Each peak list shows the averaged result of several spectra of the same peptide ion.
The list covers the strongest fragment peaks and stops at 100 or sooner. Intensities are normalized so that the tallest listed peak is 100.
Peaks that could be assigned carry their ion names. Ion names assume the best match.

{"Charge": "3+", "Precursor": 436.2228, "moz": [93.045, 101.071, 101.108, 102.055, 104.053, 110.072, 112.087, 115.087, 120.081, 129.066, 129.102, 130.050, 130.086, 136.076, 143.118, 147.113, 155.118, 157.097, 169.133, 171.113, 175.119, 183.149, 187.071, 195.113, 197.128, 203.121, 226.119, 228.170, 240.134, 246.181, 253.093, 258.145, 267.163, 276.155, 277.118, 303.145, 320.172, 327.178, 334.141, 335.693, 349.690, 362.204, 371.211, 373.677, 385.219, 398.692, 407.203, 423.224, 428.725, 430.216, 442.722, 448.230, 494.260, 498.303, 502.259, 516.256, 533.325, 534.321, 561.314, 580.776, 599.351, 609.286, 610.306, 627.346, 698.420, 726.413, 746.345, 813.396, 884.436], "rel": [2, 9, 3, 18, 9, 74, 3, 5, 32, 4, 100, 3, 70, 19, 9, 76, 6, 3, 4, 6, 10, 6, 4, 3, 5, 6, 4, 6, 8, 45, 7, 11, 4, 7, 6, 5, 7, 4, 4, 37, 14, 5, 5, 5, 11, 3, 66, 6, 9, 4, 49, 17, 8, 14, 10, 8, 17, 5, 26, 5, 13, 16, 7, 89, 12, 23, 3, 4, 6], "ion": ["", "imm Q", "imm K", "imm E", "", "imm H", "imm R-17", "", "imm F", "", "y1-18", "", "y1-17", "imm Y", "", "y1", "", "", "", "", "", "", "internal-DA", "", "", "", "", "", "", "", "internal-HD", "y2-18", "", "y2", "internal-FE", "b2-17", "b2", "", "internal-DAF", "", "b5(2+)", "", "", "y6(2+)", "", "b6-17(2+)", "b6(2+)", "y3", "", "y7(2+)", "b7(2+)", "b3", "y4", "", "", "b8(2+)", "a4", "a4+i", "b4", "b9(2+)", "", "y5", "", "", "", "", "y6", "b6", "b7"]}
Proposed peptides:
- YRQIHDAFEK | firm, 99%
Molecular formula: C59H87N17O17 | Explained intensity: 65% | Bond coverage: 8 of 9 | Source protein: Bifunctional aspartokinase/homoserine dehydrogenase 2 (metL, P00562) | Taxon: Escherichia coli | Order taken from the database: Y1-R2

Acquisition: Species of origin: Escherichia coli. Fragmentation mode: HCD.